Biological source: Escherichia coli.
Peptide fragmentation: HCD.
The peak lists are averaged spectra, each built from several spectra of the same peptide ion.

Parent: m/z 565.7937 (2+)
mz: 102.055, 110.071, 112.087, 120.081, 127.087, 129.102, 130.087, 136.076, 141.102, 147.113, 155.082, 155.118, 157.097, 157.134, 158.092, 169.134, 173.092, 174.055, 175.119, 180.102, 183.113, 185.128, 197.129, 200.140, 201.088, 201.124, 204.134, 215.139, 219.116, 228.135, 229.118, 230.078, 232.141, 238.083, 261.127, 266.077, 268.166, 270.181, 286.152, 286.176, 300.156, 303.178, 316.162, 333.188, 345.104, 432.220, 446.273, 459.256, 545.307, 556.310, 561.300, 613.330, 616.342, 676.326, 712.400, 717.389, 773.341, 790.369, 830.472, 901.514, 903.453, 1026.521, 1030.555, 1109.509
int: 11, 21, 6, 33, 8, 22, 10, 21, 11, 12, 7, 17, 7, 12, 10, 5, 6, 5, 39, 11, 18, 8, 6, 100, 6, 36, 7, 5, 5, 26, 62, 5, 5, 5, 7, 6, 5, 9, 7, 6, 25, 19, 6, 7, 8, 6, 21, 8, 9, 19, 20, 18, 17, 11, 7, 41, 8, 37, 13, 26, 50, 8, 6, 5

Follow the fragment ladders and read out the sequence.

The precursor ion at m/z 565.7937 carries charge 2+, so its neutral mass is 1129.573 Da.

From the C-terminus, the y series, with water plus one proton (19.018) as its origin:
y1 175.119: +156.101 = R
y2 232.141: +57.022 = G
y3 333.188: +101.047 = T
y4 446.273: +113.085 = L/I
y5 561.300: +115.027 = D
y6 676.326: +115.026 = D
y7 790.369: +114.043 = N
y8 903.453: +113.084 = L/I
Spacing between the final y ion and MH+: 227.13 = tentatively A + R, or L/I + N, or Q + V, order unknown

From these steps alone: [227.13 Da]LNDDLTGR. Any L could be I.

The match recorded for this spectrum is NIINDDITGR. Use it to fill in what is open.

The gap of 227.13 is NI, calculated 227.127.
The whole peptide comes to 1129.573 Da, against 1129.573 measured.

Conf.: 0.99
Fragment annotation:
ion	m/z
y1+	175.119
y2+	232.141
y3+	333.188
y4+	446.273
y5+	561.300
y6+	676.326
y7+	790.369
y8+	903.453
b2+	228.135
y1-NH3+	158.092
y3-NH3+	316.162
y7-NH3+	773.341
a2+	200.140
int NDD	345.104
Imm-R-NH3	112.087